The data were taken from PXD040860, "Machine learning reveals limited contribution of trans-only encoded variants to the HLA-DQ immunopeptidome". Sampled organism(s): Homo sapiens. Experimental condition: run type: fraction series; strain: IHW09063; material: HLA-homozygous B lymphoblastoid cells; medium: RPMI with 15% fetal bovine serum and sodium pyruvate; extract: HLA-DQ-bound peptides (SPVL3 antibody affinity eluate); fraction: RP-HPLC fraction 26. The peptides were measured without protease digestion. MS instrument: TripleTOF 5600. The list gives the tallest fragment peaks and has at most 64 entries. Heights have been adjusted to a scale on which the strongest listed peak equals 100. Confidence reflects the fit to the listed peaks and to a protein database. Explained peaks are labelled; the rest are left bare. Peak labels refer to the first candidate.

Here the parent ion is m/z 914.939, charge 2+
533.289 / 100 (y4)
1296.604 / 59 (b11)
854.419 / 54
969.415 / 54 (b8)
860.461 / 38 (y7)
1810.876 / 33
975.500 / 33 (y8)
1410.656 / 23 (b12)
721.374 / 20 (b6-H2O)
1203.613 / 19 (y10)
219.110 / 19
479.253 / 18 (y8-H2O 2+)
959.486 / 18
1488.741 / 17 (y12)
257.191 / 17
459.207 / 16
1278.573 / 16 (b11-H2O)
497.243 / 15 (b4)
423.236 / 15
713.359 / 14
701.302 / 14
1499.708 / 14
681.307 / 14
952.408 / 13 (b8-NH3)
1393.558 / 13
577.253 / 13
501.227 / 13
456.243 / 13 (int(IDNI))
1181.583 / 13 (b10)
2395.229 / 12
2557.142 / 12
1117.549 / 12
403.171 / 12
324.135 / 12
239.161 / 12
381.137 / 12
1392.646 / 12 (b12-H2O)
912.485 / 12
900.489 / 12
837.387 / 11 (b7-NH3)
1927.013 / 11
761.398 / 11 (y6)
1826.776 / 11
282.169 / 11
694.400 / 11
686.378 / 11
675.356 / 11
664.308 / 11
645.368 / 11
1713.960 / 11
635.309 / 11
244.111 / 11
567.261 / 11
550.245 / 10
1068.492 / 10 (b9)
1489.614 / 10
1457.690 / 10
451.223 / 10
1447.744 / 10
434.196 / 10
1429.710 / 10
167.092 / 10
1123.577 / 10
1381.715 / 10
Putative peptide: NPERELDDVIDNIMR, probability 0.90
Mods: none; Molecular formula: C75H125N23O28S; Monoisotopic mass: 1827.8785 Da; Matched intensity: 45%; Cleavages seen: 9 of 14; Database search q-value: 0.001; Protein's organism: Homo sapiens